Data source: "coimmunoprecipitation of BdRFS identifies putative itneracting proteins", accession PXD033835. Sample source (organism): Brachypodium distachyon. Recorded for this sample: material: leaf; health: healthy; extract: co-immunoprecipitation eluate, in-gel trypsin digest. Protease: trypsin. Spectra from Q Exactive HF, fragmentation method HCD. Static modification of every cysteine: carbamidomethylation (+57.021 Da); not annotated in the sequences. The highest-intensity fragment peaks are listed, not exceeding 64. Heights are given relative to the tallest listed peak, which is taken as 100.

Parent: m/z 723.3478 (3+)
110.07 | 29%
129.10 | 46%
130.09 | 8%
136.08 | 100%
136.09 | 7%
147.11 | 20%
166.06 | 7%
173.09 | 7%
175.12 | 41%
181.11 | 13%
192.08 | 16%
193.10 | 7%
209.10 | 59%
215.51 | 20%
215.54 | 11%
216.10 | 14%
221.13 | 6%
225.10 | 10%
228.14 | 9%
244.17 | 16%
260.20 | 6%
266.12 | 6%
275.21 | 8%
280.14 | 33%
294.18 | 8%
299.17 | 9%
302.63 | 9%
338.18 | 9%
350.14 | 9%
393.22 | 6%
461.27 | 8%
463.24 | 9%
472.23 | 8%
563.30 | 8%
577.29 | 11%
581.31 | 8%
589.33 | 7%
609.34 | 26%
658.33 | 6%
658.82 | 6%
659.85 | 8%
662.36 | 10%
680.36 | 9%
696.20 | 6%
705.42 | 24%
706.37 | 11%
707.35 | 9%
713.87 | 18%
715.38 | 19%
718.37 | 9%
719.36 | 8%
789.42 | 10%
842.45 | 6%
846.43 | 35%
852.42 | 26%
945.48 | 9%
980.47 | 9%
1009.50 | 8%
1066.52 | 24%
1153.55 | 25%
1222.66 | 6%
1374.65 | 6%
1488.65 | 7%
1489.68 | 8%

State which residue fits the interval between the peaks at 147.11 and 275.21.
The separation is 128.10, consistent with lysine (K) at residue mass 128.09.

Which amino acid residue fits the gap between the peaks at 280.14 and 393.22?
For a gap of 113.08, the match is leucine or isoleucine (L/I), with residue mass 113.08.

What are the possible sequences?
AHALSTVDGYSGYGAEQGEKK - 99%

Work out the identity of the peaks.
y1 147.11
y2 275.21
y4 461.27
y5 589.33
y6 718.37
y7 789.42
y8 846.43
y9 1009.50
y10 1066.52
y11 1153.55
y11++ 577.29
y14 1488.65
y19++ 980.47
b2 209.10
b3 280.14
b4 393.22
b6 581.31
b9 852.42
y1-H2O 129.10
y1-NH3 130.09
b6-H2O 563.30
b7-H2O 662.36
a2 181.11
immonium H 110.07
immonium Y 136.08

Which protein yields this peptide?
Aminotransferase class I/classII large domain-containing protein (LOC100827448, I1GSD1), residues 114 to 134; number of other genes with the same peptide: 1.

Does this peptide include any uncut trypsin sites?
No cut occurred after K20, so the count is 1.